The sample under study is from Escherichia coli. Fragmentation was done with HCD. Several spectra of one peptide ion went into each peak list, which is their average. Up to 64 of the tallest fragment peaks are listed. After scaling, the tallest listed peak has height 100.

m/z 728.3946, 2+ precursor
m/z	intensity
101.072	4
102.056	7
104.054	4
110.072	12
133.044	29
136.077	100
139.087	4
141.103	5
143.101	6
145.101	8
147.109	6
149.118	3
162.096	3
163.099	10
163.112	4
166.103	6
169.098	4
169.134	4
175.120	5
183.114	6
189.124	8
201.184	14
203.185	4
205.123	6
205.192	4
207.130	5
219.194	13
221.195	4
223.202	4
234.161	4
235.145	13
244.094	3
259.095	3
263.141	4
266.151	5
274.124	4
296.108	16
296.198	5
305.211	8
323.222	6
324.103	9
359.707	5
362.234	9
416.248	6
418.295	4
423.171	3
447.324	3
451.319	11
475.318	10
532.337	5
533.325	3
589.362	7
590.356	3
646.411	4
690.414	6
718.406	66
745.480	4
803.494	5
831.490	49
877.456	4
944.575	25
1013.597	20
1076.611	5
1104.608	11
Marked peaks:
  189.124 y2
  362.234 b1
  475.318 b2
  532.337 b3
  589.362 b4
  718.406 b5
  831.490 b6
  944.575 b7
  1104.608 b8
  447.324 a2
  690.414 a5
  803.494 a6
  1076.611 a8
  235.145 YV-CO internal
  244.094 GGE internal
  263.141 YV internal
  274.124 IC(+57.02) internal
  296.108 C(+57.02)Y-CO internal
  324.103 C(+57.02)Y internal
  423.171 C(+57.02)YV internal
  102.056 E immonium
  133.044 C(cam) immonium
  136.077 Y immonium
  305.211 tag ion
  590.356 b4+i
Plausible peptides: {"(+304.21)-GLGGEIIC(+57.02)YVA": "firm, 99%"}
Mods: an iTRAQ 8-plex tag on the N-terminus and carbamidomethylation on C8 | Bonds covered: 9 of 10 | Protein match: Small ribosomal subunit protein uS8 (rpsH, P0A7W7)